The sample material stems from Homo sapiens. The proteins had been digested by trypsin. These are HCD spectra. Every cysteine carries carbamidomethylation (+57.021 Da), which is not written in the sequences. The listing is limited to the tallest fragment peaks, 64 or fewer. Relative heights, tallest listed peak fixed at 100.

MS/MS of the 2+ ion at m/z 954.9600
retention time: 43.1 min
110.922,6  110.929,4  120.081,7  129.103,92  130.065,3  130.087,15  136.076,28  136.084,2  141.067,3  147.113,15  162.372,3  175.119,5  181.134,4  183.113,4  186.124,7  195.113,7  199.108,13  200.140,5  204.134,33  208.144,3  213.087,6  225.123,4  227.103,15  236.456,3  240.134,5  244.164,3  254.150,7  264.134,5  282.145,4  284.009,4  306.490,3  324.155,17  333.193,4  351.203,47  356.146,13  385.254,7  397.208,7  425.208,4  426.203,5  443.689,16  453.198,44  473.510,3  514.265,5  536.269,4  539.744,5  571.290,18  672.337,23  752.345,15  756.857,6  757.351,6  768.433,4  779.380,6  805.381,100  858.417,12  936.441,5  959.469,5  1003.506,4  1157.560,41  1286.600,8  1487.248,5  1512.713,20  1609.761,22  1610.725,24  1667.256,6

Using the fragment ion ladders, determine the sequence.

The neutral mass is 1907.905 Da for the 2+ precursor at m/z 954.9600.

Beginning at water plus a proton (19.018), read the y ions from the C-terminus:
y1 147.113: +128.095 = K
y2 204.134: +57.021 = G
y3 351.203: +147.069 = F
y4 514.265: +163.062 = Y
y5 571.290: +57.025 = G
y6 672.337: +101.047 = T
y7 858.417: +186.080 = W
y8 959.469: +101.052 = T
y10 1157.560: +198.091 = possibly P + T
y11 1286.600: +129.040 = E
y13 1512.713: +226.113 = possibly E + P
y14 1609.761: +97.048 = P
Step from the final y ion to the whole peptide (MH+): 299.15 = possibly L/I + W

Reading from the N-terminal end, the b series starts at a proton (1.007):
b(n) 397.208: +396.201 = an unassigned stretch
b(n) 752.345: +355.137 = an unassigned stretch

Together the steps give {299.15}P{226.113}E{198.091}TWTGYFGK, with each open stretch written as its mass.

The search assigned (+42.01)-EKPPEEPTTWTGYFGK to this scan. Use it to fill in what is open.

299.15: (+42.01)-EK, 299.148 by calculation
226.113: PE, 226.095 by calculation
198.091: PT, 198.100 by calculation
The whole peptide comes to 1907.894 Da, against 1907.905 measured.

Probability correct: 99%
Identified fragments:
147.113: y1
204.134: y2
351.203: y3
514.265: y4
571.290: y5
672.337: y6
858.417: y7
959.469: y8
1157.560: y10
1286.600: y11
1512.713: y13
756.857: y13^2
1609.761: y14
805.381: y14^2
397.208: b3
752.345: b6
129.103: y1-H2O
130.087: y1-NH3
186.124: y2-H2O
333.193: y3-H2O
282.145: b2-H2O
195.113: int PP
199.108: int PT
227.103: int PE
324.155: int PPE
356.146: int PEE
453.198: int PPEE
120.081: immonium F
136.076: immonium Y